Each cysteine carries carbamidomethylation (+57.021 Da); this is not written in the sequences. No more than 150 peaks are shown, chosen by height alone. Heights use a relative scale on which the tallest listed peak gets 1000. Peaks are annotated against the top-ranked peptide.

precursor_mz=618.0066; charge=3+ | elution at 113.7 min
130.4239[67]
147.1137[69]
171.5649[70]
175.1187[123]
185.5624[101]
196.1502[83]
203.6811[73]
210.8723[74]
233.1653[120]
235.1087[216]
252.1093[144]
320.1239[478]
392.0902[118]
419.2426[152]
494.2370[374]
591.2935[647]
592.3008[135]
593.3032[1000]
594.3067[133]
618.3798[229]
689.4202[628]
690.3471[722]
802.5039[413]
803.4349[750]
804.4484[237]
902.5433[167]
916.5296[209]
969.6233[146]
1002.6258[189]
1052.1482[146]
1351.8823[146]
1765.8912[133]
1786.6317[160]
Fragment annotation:
ion	m/z
y1	147.1137
y7	689.4202
y8	802.5039
y10	1002.6258
b2	252.1093
b4	494.2370
b5	593.3032
b5 isotope	594.3067
Peptide: NHEIVPCSLIASIASLK (confident, 99%)
Mods: only the fixed ones | Elemental formula: C81H138N22O25S | Precursor error: +3.0 ppm | Intensity explained: 35% | From protein: Serine/threonine-protein kinase RIO2 (Riok2, Q9CQS5) | Location: 29-45

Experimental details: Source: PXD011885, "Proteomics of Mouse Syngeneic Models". Organism(s): Mus musculus. Conditions of this sample: strain: F9; tumor type: teratocarcinoma; extract: membrane-enriched fraction. Cleavage enzyme: trypsin. For these measurements the instrument was Q Exactive and fragmentation was done by HCD.